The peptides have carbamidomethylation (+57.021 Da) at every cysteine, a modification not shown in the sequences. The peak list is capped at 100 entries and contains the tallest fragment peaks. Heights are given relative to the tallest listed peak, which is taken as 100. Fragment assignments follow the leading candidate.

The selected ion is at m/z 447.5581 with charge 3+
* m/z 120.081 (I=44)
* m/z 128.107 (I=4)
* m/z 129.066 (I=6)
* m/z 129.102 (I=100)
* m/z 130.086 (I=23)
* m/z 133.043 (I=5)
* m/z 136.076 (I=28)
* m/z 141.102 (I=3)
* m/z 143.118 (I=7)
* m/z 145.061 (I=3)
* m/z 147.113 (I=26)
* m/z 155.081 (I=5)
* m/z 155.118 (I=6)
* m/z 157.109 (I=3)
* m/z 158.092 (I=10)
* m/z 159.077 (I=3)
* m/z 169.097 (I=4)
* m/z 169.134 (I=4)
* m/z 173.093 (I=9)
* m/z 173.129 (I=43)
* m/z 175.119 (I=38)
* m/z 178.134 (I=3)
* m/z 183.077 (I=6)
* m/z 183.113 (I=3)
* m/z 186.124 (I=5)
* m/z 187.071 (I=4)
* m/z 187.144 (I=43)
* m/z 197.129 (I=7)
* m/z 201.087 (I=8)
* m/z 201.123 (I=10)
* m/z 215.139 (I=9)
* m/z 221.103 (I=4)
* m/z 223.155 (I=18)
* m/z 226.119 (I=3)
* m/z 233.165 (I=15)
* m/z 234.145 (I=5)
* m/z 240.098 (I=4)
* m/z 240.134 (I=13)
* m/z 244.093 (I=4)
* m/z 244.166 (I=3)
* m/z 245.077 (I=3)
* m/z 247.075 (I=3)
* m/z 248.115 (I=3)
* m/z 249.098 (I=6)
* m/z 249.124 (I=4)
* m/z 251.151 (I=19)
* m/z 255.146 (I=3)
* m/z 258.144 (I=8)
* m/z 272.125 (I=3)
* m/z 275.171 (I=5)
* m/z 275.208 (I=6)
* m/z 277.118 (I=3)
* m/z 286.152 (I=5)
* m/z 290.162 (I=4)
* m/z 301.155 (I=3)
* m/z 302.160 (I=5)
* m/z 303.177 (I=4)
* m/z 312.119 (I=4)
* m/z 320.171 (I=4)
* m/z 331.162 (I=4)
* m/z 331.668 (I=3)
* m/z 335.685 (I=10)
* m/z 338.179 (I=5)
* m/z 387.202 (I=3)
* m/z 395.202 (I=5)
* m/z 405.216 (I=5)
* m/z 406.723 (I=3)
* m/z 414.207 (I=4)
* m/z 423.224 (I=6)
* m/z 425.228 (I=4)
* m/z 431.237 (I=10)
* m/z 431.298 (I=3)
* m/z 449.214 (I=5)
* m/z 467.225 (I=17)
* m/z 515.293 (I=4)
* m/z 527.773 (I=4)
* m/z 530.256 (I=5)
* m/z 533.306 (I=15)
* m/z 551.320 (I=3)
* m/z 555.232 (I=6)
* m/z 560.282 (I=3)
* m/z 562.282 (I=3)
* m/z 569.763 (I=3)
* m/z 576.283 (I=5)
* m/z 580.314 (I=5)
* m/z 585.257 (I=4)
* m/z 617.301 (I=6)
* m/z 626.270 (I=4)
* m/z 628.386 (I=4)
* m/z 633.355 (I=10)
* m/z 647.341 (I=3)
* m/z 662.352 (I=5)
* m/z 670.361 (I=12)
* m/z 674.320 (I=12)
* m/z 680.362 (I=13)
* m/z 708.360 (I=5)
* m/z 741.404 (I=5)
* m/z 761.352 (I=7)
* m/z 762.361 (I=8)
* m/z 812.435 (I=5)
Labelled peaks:
* 175.119 = y1
* 303.177 = y2
* 431.237 = y3
* 560.282 = y4
* 617.301 = y5
* 674.320 = y6
* 761.352 = y7
* 251.151 = b2
* 338.179 = b3
* 467.225 = b4
* 580.314 = b5
* 157.109 = y1-18
* 158.092 = y1-17
* 286.152 = y2-17
* 414.207 = y3-17
* 320.171 = b3-18
* 449.214 = b4-18
* 223.155 = a2
Interpretation: HISELSGGEQQR (prob. 99%)
PTMs: none
Elemental formula: C54H89N19O21
Calculated monoisotopic mass: 1339.6480 Da
Precursor neutral mass: 1339.652 Da

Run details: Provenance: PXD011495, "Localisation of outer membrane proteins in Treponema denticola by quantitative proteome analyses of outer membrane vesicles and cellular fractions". The sample material stems from Treponema denticola ATCC 35405. Enzyme: trypsin. Instrument used: Q Exactive.